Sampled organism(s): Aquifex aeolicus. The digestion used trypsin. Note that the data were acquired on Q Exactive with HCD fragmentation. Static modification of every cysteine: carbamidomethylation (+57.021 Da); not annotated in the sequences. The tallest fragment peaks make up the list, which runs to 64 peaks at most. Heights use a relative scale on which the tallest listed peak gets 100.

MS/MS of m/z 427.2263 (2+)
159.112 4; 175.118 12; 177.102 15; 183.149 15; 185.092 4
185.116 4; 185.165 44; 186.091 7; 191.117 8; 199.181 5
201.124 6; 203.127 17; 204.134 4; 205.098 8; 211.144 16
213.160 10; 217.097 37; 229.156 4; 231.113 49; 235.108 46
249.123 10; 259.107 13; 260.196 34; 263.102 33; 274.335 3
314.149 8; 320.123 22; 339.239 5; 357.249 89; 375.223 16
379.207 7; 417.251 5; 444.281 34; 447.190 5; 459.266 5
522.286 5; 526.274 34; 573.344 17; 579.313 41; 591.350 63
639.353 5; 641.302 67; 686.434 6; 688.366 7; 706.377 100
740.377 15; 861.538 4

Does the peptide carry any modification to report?
No, there is none to report.

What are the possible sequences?
FDFSPLK (99%)

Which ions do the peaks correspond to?
183.149: int PL-CO
185.092: int SP
211.144: int PL
235.108: a2
260.196: y2
263.102: b2
339.239: y3-H2O
357.249: y3
444.281: y4
447.190: int DFSP
573.344: y5-H2O
591.350: y5
688.366: y6-H2O
706.377: y6
Probably mixed in: LVDFGFR (2+, m/z 427.23): y1 175.118, b2 213.160, y3 379.207, y4 526.274, y5 641.302, y6 740.377